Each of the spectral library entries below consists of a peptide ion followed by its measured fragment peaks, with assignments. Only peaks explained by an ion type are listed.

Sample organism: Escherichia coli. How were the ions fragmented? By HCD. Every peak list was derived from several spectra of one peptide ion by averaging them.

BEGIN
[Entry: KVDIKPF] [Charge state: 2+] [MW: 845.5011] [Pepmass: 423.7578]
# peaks
(120.079, 0.250) imm(F)
(211.142, 0.070) b(2)-NH3
(228.169, 0.082) b(2)
(263.136, 1.000) y(2)
(310.173, 0.181) y(5)²⁺
(325.188, 0.126) b(3)-H2O
(326.172, 0.128) b(3)-NH3
(332.703, 0.115) b(6)-NH3²⁺
(341.218, 0.124) b(6)²⁺
(343.195, 0.125) b(3)
(391.228, 0.169) y(3)
(415.242, 0.163) parent-NH3²⁺
(415.749, 0.091) parent-NH3²⁺ isotope
(428.286, 0.105) a(4)
(456.278, 0.089) b(4)
(504.312, 0.104) y(4)
(619.345, 0.163) y(5)
(718.397, 0.157) y(6)
END
How sure: 0.99

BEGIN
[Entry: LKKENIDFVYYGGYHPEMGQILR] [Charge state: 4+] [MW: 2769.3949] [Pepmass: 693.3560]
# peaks
(219.149, 0.058) internal FV-CO
(235.107, 0.071) internal DF-CO
(242.186, 0.028) b(2)
(247.144, 0.027) internal FV
(263.102, 0.063) internal DF
(299.139, 0.113) internal YY-CO
(301.128, 0.024) internal YH
(327.134, 0.024) internal YY
(362.171, 0.025) internal DFV
(421.243, 0.078) b(7)²⁺
(472.259, 0.074) y(8)²⁺
(486.266, 0.022) b(8)-NH3²⁺
(494.778, 0.089) b(8)²⁺
(531.779, 0.055) y(9)-H2O²⁺
(540.785, 0.132) y(9)²⁺
(544.311, 0.051) b(9)²⁺
(586.368, 0.051) y(5)
(596.341, 0.022) b(5)-NH3
(613.368, 0.074) b(5)
(650.827, 0.060) y(11)²⁺
(679.338, 0.470) y(12)²⁺
(717.408, 0.089) y(6)
(726.452, 0.061) b(6)
(760.869, 0.555) y(13)²⁺
(833.894, 0.022) y(14)-NH3²⁺
(841.483, 0.086) b(7)
(842.398, 0.627) y(14)²⁺
(846.445, 0.088) y(7)
(891.936, 0.104) y(15)²⁺
(926.479, 0.022) y(8)-NH3
(943.503, 1.000) y(8)
(965.468, 0.045) y(16)²⁺
(971.524, 0.027) b(8)-NH3
(988.549, 0.135) b(8)
(1022.985, 0.022) y(17)²⁺
(1080.562, 0.125) y(9)
(1087.614, 0.110) b(9)
(1250.678, 0.032) b(10)
(1357.669, 0.059) y(12)
END
How sure: 0.99